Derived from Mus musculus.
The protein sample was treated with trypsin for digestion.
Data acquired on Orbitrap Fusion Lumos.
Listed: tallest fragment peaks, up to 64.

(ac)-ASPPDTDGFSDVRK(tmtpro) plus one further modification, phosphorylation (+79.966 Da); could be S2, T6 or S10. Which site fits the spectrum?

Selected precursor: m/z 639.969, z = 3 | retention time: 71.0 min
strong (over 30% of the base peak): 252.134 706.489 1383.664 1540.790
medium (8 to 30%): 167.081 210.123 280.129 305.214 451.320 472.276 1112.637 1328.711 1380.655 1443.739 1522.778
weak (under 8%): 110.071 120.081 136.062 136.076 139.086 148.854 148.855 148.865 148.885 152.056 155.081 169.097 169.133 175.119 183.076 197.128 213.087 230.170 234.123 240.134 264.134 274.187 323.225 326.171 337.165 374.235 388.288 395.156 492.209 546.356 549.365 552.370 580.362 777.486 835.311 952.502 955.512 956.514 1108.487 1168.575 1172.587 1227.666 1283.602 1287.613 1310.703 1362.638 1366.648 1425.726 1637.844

Looking at y9+ at 1328.711, y10+ at 1443.739 and y11+ at 1540.790, the match is with S2, not with T6. The ion evidence from y7+ at 1112.637, y9+ at 1328.711 and y11+ at 1540.790 matches a modified S2 and not a modification on S10. Site assignment: S2 ((ac)-AS(ph)PPDTDGFSDVRK(tmtpro)).

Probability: 0.99
Peak annotations:
| m/z | ion |
|---|---|
| 451.320 | y1+ |
| 706.489 | y3+ |
| 1112.637 | y7+ |
| 1227.666 | y8+ |
| 1328.711 | y9+ |
| 1443.739 | y10+ |
| 1540.790 | y11+ |
| 1637.844 | y12+ |
| 1310.703 | y9-H2O+ |
| 1425.726 | y10-H2O+ |
| 1522.778 | y11-H2O+ |
| 183.076 | b2-H3PO4+ |
| 280.129 | b3-H3PO4+ |
| 492.209 | b5-H3PO4+ |
| 213.087 | int PD |
| 120.081 | imm. F |
| 305.214 | intact tag |